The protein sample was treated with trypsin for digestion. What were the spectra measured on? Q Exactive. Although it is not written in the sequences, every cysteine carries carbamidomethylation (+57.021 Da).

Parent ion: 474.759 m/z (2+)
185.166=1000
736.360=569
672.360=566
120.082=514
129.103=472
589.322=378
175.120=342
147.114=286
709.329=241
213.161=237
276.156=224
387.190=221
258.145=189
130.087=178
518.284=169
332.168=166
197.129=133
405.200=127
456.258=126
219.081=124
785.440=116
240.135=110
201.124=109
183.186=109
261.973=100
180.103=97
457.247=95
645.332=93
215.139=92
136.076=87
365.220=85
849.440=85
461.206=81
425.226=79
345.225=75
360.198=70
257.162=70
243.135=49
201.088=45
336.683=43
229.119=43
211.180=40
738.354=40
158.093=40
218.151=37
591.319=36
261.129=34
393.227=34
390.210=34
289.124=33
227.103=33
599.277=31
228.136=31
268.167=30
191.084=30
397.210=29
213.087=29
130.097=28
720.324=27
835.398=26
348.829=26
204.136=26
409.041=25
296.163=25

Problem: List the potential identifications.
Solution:
1. VIM(+15.99)ALEEK (almost certain, 99%)

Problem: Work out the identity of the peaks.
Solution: 129.103 y1-H2O; 130.087 y1-NH3; 147.114 y1; 185.166 a2; 191.084 internal M(+15.99)A-CO; 213.161 b2; 215.139 internal LE-CO; 219.081 internal M(+15.99)A; 243.135 internal LE; 258.145 y2-H2O; 261.129 internal IM(+15.99); 276.156 y2; 332.168 internal IM(+15.99)A; 360.198 b3; 387.190 y3-H2O; 393.227 y7-CH4SO^2; 405.200 y3; 425.226 y7^2; 461.206 internal M(+15.99)ALE; 518.284 y4; 589.322 y5; 672.360 y6-CH4SO; 736.360 y6; 785.440 y7-CH4SO; 849.440 y7

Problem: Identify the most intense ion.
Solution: Peak at m/z 185.166, assigned a2: the first 2 residues (VI), charge 1+, minus CO.

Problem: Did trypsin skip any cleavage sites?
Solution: None.

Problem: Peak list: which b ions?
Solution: b2 and b3.